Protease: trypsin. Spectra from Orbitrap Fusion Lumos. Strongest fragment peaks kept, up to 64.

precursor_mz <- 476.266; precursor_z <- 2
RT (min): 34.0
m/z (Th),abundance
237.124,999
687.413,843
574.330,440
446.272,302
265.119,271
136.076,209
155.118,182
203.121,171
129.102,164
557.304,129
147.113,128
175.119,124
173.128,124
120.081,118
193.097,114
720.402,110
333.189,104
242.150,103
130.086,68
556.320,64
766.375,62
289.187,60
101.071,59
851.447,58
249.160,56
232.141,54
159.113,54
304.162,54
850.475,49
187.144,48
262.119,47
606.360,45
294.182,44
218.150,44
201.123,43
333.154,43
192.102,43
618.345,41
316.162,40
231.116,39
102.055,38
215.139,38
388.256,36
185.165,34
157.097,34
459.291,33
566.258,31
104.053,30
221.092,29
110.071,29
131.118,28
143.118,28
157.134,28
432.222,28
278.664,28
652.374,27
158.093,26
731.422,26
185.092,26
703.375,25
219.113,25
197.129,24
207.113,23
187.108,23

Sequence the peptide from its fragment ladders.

For the precursor at m/z 476.266 in charge state 2+, the neutral mass is 950.517 Da.

y ions: C-terminus first, starting mass water plus a proton (19.018):
y1 175.119: +156.101 = R
y2 232.141: +57.022 = G
y3 333.189: +101.048 = T
y4 446.272: +113.083 = L/I
y5 574.330: +128.058 = Q
y6 687.413: +113.083 = L/I
y7 850.475: +163.062 = Y
What is left from the last y ion to MH+: 101.05 = T

For the matched peptide, TYLQLTGR, the calculated mass is 950.519 Da. The mass differences alone cannot distinguish L from I.

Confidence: 99%
Explained peaks: 101.07 is Q immonium, 136.08 is Y immonium, 158.09 is y1-NH3, 175.12 is y1, 187.14 is internal LT-CO, 197.13 is internal LT-H2O, 215.14 is internal LT, 232.14 is y2, 237.12 is a2, 242.15 is internal LQ, 265.12 is b2, 278.66 is y5-H2O++, 316.16 is y3-NH3, 333.19 is y3, 446.27 is y4, 556.32 is y5-H2O, 557.30 is y5-NH3, 574.33 is y5, 687.41 is y6, 850.48 is y7